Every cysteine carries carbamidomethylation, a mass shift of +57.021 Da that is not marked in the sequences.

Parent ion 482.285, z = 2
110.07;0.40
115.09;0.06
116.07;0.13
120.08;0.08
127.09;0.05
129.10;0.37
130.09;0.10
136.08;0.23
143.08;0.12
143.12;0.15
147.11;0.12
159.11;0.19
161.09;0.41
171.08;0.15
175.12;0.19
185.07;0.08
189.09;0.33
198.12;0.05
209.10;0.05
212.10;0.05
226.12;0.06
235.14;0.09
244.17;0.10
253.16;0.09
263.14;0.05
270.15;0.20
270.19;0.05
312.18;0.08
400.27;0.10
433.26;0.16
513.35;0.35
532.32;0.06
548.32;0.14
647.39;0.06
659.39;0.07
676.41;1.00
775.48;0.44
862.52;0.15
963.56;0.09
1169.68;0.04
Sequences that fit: {"TSVYLRPK": "99%"}
Matched intensity: 69%
Precursor neutral mass: 962.555 Da
Matched peaks: 147.11: y1; 244.17: y2; 400.27: y3; 513.35: y4; 676.41: y5; 775.48: y6; 862.52: y7; 189.09: b2; 129.10: y1-H2O; 130.09: y1-NH3; 659.39: y5-NH3; 171.08: b2-H2O; 270.15: b3-H2O; 161.09: a2; 963.56: precursor; 235.14: internal-VY-CO; 263.14: internal-VY; 270.19: internal-LR; 433.26: internal-YLR; 532.32: internal-VYLR; 136.08: imm. Y

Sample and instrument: Species in the dataset: Spodoptera frugiperda and Trichoplusia ni. Experimental condition: strain: Sf21; material: cells; extract: tryptic peptides, high pH reversed-phase prefractionated; method: MaxQuant Andromeda peak list, HCD FTMS. The proteins were cleaved with trypsin. Charge deconvolution was applied to those fragments whose charge was readable.